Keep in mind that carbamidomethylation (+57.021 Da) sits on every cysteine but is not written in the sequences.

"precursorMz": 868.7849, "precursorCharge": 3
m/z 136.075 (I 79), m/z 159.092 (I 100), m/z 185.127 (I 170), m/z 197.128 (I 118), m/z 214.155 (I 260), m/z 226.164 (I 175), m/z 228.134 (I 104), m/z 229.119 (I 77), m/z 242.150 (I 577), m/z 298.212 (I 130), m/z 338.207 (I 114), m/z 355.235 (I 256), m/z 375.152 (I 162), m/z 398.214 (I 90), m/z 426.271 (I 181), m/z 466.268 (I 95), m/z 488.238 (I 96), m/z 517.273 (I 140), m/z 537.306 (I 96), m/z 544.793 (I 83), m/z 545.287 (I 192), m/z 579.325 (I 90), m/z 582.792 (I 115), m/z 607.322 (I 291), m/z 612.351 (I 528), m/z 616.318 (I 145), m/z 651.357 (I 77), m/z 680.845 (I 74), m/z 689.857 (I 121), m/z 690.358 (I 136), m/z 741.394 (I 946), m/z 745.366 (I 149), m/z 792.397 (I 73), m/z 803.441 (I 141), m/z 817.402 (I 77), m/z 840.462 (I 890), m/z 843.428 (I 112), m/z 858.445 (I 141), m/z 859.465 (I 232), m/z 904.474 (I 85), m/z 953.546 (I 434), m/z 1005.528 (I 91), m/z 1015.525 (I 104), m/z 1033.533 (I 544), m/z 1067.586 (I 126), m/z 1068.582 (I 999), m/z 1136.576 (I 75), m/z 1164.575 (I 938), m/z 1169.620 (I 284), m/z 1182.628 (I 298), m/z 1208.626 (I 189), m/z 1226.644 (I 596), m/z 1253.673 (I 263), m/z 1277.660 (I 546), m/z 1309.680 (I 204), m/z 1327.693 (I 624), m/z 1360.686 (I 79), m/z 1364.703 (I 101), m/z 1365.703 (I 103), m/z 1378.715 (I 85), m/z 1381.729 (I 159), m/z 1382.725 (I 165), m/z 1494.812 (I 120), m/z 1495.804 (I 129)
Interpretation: LQVEHPVTEMITGTDLVEWQLR[Label:13C(6)15N(4)]
Match confidence: almost certain
Chemical formula: C109[13C]6H184N26[15N]4O36S; Calculated monoisotopic mass: 2603.3293 Da; Error: +1.4 ppm; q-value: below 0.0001; Protein's organism: Homo sapiens; Measured neutral mass: 2603.333 Da; Residues the ladder does not order: L1-Q2, V3-H5, P6-V7, T8-E9
Identified fragments: 159.092 = immonium W | 185.127 = y1 | 197.128 = int. PV | 214.155 = a2 | 228.134 = int. QV | 229.119 = int. VE | 242.150 = b2 | 298.212 = y2 | 375.152 = int. TGTD | 426.271 = y3 | 517.273 = b9(2+) | 579.325 = a5 | 582.792 = b10(2+) | 607.322 = b5 | 612.351 = y4 | 680.845 = b12-H2O(2+) | 689.857 = b12(2+) | 690.358 = b12(2+) iso1 | 741.394 = y5 | 803.441 = b7 | 817.402 = b15-H2O(2+) | 840.462 = y6 | 953.546 = y7 | 1015.525 = b9-H2O | 1033.533 = b9 | 1068.582 = y8 | 1136.576 = a10 | 1164.575 = b10 | 1169.620 = y9 | 1208.626 = y10-H2O | 1226.644 = y10 | 1277.660 = b11 | 1309.680 = y11-H2O | 1327.693 = y11 | 1360.686 = b12-H2O | 1378.715 = b12

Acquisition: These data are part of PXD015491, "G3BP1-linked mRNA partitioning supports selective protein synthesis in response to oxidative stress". The biological source of the sample is Homo sapiens. Experimental condition: strain: PC-3; material: cells; extract: streptavidin pull-down of APEX-biotinylated proteins; silac mix: light empty-vector APEX control and heavy APEX-G3BP1. Digest: trypsin. Tandem mass spectra were obtained on Orbitrap Fusion Lumos by means of HCD fragmentation.